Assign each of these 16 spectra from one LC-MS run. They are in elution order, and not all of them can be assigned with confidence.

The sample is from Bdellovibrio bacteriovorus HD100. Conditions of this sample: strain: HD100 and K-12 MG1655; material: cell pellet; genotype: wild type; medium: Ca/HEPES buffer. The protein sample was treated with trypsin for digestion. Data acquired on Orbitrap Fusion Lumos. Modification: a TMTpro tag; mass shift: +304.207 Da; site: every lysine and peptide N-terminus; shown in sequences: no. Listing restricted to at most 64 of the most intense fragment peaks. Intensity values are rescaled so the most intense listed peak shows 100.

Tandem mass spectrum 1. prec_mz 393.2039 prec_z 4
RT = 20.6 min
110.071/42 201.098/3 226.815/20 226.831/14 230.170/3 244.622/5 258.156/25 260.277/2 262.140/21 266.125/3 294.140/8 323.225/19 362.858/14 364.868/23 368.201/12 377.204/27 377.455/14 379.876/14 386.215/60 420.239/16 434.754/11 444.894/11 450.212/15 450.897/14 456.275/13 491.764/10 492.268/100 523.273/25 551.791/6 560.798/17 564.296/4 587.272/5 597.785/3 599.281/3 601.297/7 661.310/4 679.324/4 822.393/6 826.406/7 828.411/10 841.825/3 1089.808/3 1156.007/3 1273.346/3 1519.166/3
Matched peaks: no assignments
Top hit: no reliable match

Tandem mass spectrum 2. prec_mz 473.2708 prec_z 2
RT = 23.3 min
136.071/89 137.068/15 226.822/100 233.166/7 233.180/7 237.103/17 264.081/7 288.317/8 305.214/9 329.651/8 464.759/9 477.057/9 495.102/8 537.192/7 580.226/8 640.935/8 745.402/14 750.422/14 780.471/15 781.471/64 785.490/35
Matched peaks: no assignments
Top hit: unidentified

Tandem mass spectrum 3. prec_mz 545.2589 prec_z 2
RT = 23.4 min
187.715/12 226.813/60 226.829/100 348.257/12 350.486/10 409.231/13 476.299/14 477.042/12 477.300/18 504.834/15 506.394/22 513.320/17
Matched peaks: no assignments
Top hit: no confident match

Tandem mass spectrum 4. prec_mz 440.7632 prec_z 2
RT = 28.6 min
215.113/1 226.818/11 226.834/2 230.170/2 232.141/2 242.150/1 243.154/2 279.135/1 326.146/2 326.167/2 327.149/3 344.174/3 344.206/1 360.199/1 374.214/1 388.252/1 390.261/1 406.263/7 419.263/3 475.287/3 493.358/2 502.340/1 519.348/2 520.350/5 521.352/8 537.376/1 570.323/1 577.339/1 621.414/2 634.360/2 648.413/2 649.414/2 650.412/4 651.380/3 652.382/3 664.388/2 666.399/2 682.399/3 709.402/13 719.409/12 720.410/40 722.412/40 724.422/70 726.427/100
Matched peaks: no assignments
Top hit: no confident match

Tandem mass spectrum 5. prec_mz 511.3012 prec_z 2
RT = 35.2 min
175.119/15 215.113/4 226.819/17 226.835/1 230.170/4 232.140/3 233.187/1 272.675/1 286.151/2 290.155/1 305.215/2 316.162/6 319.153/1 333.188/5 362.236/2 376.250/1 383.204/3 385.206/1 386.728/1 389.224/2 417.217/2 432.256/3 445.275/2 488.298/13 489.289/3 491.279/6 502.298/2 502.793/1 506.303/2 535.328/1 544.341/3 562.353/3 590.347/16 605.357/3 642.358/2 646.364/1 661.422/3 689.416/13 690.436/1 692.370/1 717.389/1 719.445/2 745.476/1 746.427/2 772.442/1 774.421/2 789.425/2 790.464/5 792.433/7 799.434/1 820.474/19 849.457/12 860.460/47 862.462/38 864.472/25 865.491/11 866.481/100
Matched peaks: y1 at 175.119; y2 at 232.140; y3 at 333.188; y4 at 432.256; b3 at 590.347; b4 at 689.416; b5 at 790.464; y2-NH3 at 215.113; y3-NH3 at 316.162; a3 at 562.353; a4 at 661.422; precursor-H2O(2+) at 502.298; precursor-NH3(2+) at 502.793; tag ion at 305.215
Top hit: DIGVTGR
P(correct): 40%

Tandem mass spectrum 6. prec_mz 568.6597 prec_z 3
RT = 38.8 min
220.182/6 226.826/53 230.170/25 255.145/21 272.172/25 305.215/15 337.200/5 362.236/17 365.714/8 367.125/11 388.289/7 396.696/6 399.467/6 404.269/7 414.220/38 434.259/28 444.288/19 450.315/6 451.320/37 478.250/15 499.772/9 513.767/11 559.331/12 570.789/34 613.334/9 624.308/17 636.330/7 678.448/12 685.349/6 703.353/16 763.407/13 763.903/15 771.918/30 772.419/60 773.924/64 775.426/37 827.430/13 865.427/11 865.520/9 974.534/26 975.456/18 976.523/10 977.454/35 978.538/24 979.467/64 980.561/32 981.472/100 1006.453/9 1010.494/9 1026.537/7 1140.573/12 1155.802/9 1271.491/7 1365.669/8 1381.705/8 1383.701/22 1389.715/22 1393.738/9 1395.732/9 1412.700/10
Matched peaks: no assignments
Top hit: no peptide assigned

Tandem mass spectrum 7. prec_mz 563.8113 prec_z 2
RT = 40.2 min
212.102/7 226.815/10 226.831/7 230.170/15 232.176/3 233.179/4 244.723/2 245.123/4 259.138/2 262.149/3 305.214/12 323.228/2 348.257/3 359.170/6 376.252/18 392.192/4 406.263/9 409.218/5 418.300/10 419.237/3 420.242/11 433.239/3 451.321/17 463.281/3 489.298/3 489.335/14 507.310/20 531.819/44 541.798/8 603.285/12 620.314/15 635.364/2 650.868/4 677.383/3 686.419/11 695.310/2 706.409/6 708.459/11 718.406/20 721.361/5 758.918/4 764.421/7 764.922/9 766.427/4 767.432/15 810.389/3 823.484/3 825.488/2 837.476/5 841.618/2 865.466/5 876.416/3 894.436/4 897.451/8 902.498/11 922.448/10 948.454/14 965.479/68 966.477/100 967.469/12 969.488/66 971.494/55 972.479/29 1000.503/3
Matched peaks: y2 at 262.149; y3 at 409.218; y5 at 620.314; y6 at 721.361; b1 at 406.263; b2 at 507.310; b4 at 718.406; b5 at 865.466; y2-NH3 at 245.123; y3-NH3 at 392.192; y5-NH3 at 603.285; b2-H2O at 489.298; a5 at 837.476; tag ion at 305.214
Top hit: TTPNFSR
P(correct): 50%

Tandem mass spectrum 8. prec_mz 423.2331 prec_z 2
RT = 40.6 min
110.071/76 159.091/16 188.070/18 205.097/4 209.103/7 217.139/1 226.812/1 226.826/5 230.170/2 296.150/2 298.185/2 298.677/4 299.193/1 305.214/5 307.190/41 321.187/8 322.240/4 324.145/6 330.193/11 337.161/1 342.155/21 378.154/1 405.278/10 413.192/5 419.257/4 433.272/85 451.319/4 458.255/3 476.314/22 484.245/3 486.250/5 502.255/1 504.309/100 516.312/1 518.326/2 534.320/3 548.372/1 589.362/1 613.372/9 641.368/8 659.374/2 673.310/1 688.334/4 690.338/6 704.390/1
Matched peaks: no assignments
Top hit: unidentified

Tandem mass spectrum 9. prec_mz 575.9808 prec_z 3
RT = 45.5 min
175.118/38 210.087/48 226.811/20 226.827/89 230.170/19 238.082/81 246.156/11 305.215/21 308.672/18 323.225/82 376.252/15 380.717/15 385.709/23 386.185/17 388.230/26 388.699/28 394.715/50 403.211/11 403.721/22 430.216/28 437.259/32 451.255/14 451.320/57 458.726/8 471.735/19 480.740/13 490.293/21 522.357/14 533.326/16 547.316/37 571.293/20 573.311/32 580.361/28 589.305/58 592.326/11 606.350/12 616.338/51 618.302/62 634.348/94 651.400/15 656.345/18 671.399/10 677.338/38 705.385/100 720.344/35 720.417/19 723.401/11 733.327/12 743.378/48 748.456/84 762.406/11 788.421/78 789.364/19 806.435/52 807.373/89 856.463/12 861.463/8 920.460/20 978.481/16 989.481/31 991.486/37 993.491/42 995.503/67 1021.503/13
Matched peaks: no assignments
Top hit: none found
Several fragments fit a peptide of similar m/z: AGGGSATLSM[+15.9949]GQAAAR, charge 3, m/z 575.97; its peaks: y1 at 175.118; y2 at 246.156; y4 at 388.230; b3 at 490.293; b4 at 547.316; y6 at 573.311; b5 at 634.348; b6 at 705.385; y7 at 720.344; b7 at 806.435; y8 at 807.373; y9 at 920.460; y10 at 1021.503

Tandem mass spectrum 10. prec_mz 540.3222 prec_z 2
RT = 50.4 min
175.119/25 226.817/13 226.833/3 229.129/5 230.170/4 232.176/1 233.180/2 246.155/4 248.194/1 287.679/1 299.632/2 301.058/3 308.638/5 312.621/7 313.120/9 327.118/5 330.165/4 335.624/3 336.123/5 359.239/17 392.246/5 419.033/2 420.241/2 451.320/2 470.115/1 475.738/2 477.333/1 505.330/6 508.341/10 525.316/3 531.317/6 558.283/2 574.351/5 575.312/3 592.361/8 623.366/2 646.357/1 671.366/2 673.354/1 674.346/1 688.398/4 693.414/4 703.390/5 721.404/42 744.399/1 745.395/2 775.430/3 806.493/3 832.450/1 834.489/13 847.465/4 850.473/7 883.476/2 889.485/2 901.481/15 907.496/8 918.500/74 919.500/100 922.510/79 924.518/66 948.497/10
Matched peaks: y1 at 175.119; y2 at 246.155; y3 at 359.239; y5 at 575.312; y6 at 688.398; b1 at 392.246; b2 at 505.330; b3 at 592.361; b4 at 721.404; b5 at 834.489; y2-NH3 at 229.129; y5-NH3 at 558.283; y6-NH3 at 671.366; b3-H2O at 574.351; b4-H2O at 703.390; a2 at 477.333; a5 at 806.493; precursor-H2O(2+) at 531.317; LSE internal at 330.165
Top hit: SLSEIAR
P(correct): 45%
Alternative assignments: SLSELAR (45%)

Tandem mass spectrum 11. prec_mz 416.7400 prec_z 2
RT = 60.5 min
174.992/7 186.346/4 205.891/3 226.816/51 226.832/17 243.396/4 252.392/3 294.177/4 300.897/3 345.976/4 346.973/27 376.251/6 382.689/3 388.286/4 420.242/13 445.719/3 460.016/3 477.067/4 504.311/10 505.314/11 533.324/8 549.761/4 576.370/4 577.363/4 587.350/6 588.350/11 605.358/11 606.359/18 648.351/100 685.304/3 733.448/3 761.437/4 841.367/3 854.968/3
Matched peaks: no assignments
Top hit: no reliable match

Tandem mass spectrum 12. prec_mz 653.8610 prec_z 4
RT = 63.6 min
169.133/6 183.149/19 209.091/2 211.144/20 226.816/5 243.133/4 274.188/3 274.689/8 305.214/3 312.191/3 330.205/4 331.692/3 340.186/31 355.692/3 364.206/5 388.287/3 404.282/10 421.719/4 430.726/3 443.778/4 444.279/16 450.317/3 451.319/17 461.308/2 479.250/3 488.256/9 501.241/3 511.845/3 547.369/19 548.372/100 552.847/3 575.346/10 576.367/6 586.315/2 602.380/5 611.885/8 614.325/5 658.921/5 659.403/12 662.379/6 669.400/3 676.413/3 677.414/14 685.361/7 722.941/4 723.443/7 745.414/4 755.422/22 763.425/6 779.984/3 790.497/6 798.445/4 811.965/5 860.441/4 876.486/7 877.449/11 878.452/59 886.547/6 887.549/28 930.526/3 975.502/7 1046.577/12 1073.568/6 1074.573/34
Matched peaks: y1 at 451.319; y2 at 548.372; y2(2+) at 274.689; y3 at 677.414; y4 at 790.497; y3-H2O at 659.403; y3-H2O(2+) at 330.205; y6-H2O(2+) at 676.413; LEP internal at 340.186; tag ion at 305.214
Top hit: AM[+15.9949]DQYNTVM[+15.9949]KLEPK
P(correct): 50%

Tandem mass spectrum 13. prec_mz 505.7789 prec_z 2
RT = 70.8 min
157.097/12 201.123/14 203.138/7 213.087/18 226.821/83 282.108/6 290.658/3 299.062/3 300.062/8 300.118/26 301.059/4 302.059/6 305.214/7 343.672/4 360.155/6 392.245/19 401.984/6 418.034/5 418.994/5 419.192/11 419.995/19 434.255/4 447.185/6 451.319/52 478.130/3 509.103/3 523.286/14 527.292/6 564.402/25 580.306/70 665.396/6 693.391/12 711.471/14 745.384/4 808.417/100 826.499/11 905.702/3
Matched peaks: y2 at 203.138; b1 at 392.245; b2 at 523.286; b3 at 580.306; b4 at 693.391; b5 at 808.417; a4 at 665.396; tag ion at 305.214
Top hit: SMGIDIA
P(correct): 55%

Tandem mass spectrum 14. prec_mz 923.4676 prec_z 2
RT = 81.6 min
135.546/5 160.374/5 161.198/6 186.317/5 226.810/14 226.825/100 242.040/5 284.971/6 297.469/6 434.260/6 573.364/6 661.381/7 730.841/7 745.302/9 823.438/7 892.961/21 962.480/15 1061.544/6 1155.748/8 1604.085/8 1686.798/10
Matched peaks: no assignments
Top hit: no reliable match

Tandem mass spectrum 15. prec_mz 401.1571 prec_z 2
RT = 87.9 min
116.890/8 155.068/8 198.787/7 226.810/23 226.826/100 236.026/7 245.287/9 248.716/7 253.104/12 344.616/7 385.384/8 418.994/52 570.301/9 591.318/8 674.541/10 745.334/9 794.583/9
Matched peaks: no assignments
Top hit: unknown

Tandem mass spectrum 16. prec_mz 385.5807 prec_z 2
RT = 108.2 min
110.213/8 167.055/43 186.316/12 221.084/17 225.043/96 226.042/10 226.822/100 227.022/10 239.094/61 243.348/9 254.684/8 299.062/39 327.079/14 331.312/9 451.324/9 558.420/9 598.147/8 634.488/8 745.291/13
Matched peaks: no assignments
Top hit: none found